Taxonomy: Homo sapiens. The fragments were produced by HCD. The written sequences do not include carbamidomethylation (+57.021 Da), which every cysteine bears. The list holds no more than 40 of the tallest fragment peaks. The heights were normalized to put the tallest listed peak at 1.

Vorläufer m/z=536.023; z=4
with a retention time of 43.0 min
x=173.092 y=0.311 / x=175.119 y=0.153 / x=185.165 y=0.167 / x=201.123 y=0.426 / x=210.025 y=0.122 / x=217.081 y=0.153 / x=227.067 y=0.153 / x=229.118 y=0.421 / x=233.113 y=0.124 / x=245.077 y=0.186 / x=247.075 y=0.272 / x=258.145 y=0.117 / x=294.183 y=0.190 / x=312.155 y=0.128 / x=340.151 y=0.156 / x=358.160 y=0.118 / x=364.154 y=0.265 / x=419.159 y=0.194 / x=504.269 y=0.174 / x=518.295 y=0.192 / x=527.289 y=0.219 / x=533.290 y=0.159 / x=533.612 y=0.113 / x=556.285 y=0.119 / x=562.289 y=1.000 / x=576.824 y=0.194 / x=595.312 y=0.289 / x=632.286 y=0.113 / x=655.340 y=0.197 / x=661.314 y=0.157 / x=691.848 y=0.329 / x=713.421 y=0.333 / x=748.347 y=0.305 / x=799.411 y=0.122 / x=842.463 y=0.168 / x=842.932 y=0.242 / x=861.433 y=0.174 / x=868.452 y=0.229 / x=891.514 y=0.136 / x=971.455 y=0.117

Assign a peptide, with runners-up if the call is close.
EDLVSSKDDVGKNVHELEK [99%]

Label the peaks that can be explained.
655.340: y5; 868.452: y7; 527.289: y9++; 576.824: y10++; 691.848: y12++; 504.269: y13+++; 799.411: y14++; 842.932: y15++; 562.289: y15+++; 595.312: y16+++; 245.077: b2; 358.160: b3; 258.145: y2-H2O; 227.067: b2-H2O; 340.151: b3-H2O; 217.081: a2; 201.123: DL-CO internal; 229.118: DL internal

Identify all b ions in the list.
b2 and b3.